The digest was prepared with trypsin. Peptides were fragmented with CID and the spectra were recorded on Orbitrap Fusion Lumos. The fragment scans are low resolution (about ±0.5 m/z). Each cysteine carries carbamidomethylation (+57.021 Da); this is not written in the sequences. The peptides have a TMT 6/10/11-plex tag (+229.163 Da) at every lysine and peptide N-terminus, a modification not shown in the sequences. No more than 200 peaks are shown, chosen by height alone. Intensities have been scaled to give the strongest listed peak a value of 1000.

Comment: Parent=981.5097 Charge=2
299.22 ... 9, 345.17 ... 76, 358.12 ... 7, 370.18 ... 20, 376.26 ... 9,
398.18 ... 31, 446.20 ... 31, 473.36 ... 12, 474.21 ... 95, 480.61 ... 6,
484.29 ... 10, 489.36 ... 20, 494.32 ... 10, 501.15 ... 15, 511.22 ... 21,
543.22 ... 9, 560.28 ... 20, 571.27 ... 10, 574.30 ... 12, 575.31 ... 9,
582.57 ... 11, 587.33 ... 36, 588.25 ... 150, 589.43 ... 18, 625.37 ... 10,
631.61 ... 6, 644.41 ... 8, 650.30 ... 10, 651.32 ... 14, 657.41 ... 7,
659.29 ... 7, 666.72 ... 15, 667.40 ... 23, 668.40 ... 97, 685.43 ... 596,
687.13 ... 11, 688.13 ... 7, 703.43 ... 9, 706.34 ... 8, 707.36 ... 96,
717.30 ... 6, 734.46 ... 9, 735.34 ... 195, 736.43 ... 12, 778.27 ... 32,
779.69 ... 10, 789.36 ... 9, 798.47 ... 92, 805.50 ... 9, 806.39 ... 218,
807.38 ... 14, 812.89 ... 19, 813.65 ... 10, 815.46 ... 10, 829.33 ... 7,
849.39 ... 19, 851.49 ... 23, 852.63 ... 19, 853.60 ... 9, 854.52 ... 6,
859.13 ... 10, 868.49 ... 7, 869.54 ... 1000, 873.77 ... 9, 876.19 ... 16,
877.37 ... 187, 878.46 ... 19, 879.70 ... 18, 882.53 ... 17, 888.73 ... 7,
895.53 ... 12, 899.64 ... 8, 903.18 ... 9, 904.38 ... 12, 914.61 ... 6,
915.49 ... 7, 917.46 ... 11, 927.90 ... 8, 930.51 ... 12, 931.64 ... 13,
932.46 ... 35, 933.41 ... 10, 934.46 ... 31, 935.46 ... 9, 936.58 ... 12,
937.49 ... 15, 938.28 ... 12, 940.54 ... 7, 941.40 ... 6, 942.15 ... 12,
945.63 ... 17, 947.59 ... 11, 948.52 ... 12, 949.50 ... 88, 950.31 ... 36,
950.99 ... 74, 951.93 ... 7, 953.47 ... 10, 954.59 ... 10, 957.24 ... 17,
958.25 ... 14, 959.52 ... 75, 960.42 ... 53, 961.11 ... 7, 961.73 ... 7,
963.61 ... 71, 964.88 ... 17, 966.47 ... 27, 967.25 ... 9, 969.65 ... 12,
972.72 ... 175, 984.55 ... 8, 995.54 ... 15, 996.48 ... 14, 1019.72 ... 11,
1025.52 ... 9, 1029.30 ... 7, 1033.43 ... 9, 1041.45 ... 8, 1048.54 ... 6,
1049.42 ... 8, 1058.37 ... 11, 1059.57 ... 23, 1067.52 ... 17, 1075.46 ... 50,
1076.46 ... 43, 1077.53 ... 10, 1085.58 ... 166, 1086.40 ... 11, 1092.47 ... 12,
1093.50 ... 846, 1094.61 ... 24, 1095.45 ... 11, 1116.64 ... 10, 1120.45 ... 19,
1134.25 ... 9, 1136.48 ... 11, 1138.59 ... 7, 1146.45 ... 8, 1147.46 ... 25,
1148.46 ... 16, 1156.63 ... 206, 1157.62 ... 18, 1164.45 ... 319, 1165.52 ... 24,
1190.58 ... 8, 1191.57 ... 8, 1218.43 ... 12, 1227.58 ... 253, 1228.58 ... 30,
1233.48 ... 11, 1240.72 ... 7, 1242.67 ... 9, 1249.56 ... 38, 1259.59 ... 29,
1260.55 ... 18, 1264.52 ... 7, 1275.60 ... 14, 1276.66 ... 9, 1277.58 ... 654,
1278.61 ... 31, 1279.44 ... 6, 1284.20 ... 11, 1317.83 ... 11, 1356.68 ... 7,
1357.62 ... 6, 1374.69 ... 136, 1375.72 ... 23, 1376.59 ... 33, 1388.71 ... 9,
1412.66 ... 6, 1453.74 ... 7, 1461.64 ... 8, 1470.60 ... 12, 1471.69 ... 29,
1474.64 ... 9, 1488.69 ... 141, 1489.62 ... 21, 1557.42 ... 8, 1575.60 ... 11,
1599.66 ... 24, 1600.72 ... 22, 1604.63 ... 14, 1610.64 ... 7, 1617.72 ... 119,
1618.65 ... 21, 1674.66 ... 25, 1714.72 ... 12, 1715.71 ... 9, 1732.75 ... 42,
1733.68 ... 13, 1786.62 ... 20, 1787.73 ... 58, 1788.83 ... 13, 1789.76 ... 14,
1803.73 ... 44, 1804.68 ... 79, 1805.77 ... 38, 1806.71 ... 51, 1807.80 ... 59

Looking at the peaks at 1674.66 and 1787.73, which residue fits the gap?
Difference 113.07, in line with leucine or isoleucine (L/I) (residue mass 113.08).

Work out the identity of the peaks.
685.43	y6
798.47	y7 +I
869.54	y8 +A
1085.58	y10 +TD
1156.63	y11 +A
1227.58	y12 +A
1488.69	y14 +NF
1617.72	y15 +E
345.17	b1 +D
474.21	b2 +E
735.34	b4 +NF
806.39	b5 +A
877.37	b6 +A
1093.50	b8 +TD
1164.45	b9 +A
1277.58	b10 +I
1674.66	b14
1787.73	b15 +L
370.18	y3-17
667.40	y6-18
668.40	y6-17
851.49	y8-18
966.47	y9-18
1471.69	y14-17
1075.46	b8-18
1147.46	b9-17
1259.59	b10-18
446.20	a2
560.28	a3
707.36	a4
778.27	a5
1249.56	a10
588.25	b3 or y5
1374.69	y13 or b11
972.72	precursor-18^2
736.43	b4 iso1
807.38	b5 iso1
878.46	b6 iso1
1086.40	y10 iso1
1094.61	b8 iso1
1148.46	b9-17 iso1
1157.62	y11 iso1
1165.52	b9 iso1
1228.58	y12 iso1
1278.61	b10 iso1
1489.62	y14 iso1
1618.65	y15 iso1
1788.83	b15 iso1

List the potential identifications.
DENFAATDAIPSNVLR (0.99)